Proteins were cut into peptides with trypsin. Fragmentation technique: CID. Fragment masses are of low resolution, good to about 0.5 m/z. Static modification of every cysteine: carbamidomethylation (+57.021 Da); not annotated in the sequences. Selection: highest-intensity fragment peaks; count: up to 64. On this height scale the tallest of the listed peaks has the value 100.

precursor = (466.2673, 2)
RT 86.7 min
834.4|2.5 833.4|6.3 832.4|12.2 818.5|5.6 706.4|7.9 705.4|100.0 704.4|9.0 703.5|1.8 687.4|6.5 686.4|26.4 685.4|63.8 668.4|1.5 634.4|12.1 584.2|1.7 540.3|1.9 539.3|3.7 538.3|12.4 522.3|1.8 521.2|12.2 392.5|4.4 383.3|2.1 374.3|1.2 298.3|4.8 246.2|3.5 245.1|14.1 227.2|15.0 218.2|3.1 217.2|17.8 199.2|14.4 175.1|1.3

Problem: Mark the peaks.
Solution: 521.2 (y5+); 634.4 (y6+ +L); 705.4 (y7+ +A); 818.5 (y8+ +L); 227.2 (b2+ +IL); 298.3 (b3+ +A); 199.2 (a2+); 383.3 (a4+); 706.4 (y7+ 13C)

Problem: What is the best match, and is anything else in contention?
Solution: ILALEMGGK, probability 0.99

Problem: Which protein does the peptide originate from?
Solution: N-succinylglutamate 5-semialdehyde dehydrogenase (B9G79_17635, A0A1Z3NCT5, Bdellovibrio bacteriovorus), residues 253 to 261 (not unique: other genes encoding it, 3).

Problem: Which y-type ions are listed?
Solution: y5, y6, y7 and y8.

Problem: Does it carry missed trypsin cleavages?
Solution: Count: 0.